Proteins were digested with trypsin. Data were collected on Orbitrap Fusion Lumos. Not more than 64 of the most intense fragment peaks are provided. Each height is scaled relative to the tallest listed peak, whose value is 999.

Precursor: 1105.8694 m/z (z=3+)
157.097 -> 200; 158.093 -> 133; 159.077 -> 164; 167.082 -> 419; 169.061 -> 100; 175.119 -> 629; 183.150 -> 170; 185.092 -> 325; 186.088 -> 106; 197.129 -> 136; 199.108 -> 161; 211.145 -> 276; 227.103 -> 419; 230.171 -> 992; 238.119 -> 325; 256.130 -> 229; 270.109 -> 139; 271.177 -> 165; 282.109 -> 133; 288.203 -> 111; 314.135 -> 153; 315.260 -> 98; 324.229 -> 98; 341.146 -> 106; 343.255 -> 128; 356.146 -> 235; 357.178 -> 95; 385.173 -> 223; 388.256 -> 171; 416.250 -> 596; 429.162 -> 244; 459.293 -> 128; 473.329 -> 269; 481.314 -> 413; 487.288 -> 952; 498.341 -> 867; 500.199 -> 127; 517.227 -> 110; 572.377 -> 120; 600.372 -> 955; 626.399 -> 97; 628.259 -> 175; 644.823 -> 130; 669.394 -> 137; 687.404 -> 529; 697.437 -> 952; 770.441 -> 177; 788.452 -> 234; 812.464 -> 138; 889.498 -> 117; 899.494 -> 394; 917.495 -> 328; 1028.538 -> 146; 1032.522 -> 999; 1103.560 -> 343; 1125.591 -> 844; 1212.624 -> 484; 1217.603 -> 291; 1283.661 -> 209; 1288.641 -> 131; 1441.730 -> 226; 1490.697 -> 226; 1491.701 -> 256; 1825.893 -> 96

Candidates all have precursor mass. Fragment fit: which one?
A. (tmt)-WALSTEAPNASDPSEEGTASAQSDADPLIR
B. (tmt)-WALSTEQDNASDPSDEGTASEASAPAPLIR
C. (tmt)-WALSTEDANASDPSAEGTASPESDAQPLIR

The answer is C, (tmt)-WALSTEDANASDPSAEGTASPESDAQPLIR. Matched fragment ions of the b and y series: 9 for A, 9 for B and 24 for C.

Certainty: 0.99
Peak assignments:
  157.097 internal PS-CO
  158.093 y1-NH3+
  159.077 internal AS
  167.082 internal PS-H2O
  175.119 y1+
  183.150 internal PL-CO
  185.092 internal PS
  186.088 internal AN
  199.108 internal PE-CO
  211.145 internal PL
  227.103 internal PE
  230.171 whole tag
  238.119 internal PSA-H2O
  256.130 internal PSA
  271.177 y2-NH3+
  288.203 y2+
  314.135 internal SPE
  324.229 internal PLI
  357.178 internal TASP
  385.173 internal PSAE
  388.256 a1+
  416.250 b1+
  429.162 internal PESD
  459.293 a2+
  481.314 y4-NH3+
  487.288 b2+
  498.341 y4+
  500.199 internal PESDA
  572.377 a3+
  600.372 b3+
  626.399 y5+
  628.259 internal PESDAQ
  669.394 b4-H2O+
  687.404 b4+
  697.437 y6+
  770.441 b5-H2O+
  788.452 b5+
  812.464 y7+
  889.498 a6+
  899.494 y8+
  917.495 b6+
  1028.538 y9+
  1032.522 b7+
  1103.560 b8+
  1125.591 y10+
  1212.624 y11+
  1217.603 b9+
  1283.661 y12+
  1288.641 b10+
  1441.730 y14+
  1490.697 b12+
  1491.701 b12+ isotope
  1825.893 y18+